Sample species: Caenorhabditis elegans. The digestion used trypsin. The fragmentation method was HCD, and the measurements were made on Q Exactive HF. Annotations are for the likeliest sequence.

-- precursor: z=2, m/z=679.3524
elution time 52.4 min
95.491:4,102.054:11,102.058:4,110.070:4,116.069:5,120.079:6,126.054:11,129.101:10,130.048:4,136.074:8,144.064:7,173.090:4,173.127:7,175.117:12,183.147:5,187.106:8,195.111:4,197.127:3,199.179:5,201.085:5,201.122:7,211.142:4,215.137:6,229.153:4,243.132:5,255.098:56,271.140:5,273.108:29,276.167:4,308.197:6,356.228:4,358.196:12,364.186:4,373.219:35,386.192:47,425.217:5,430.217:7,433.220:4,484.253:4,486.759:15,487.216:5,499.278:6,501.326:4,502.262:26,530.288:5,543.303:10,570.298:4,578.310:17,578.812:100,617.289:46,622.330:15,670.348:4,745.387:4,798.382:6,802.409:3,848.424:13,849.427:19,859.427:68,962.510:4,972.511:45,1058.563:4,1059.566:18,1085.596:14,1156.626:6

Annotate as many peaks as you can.
175.12  y1
276.17  y2
373.22  y3
502.26  y4
617.29  y5
859.43  y6
430.22  y6++
972.51  y7
486.76  y7++
1085.60  y8
543.30  y8++
144.06  b1
273.11  b2
386.19  b3
499.28  b4
484.25  y4-H2O
255.10  b2-H2O
116.07  a1
358.20  a3
670.35  precursor-H2O++
215.14  int(EL-CO)
243.13  int(EL)
356.23  int(LK[GG])
487.22  int(K[GG]DE)
102.05  E immonium

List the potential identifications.
[Acetyl]-TELLK[GG]DEPTR (prob. 99%)

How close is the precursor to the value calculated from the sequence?
+1.3 ppm, based on a calculated m/z of 679.3515.

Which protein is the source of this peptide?
Uncharacterized protein (C15A11.7, Q93211), residues 2 to 11.

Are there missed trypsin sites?
No.